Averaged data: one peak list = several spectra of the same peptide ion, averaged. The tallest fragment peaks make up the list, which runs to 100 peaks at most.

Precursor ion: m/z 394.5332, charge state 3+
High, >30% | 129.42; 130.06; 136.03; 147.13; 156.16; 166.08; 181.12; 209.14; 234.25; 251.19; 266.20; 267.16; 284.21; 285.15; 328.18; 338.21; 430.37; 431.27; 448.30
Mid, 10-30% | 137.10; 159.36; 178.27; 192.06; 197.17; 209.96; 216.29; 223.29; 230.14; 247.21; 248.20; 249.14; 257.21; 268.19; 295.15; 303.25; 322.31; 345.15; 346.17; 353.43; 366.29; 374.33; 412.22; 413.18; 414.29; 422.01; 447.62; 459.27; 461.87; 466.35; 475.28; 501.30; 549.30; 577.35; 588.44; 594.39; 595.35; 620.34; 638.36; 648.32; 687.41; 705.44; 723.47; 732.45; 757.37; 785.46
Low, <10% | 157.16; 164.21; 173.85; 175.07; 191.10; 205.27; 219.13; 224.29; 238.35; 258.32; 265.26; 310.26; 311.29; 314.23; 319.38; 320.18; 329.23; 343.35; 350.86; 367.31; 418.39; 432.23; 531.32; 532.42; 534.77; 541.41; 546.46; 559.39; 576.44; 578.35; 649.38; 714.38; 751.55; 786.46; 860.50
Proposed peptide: LHAHEYFHK
Probability correct: 0.99
Elemental formula: C56H76N16O13
Calculated mass: 1180.5778 Da
Cleavages seen: 8 of 8
Residues the ladder does not order: none
Peak identities:
- immonium Y, 136.03
- b2, 251.19
- y1, 147.13
- y2-18, 266.20
- y3, 431.27
- y2, 284.21
- b3, 322.31
- y4, 594.39
- y5, 723.47
- y7^2+, 466.35
- b4^2+, 230.14
- b4, 459.27
- b5, 588.44
- y8^2+, 534.77
- y6, 860.50
- y3 13C, 432.23
- b6, 751.55

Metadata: Sample from Zea mays. Note that fragmentation was by HCD. MS2 resolution: low (0.5 m/z tolerance).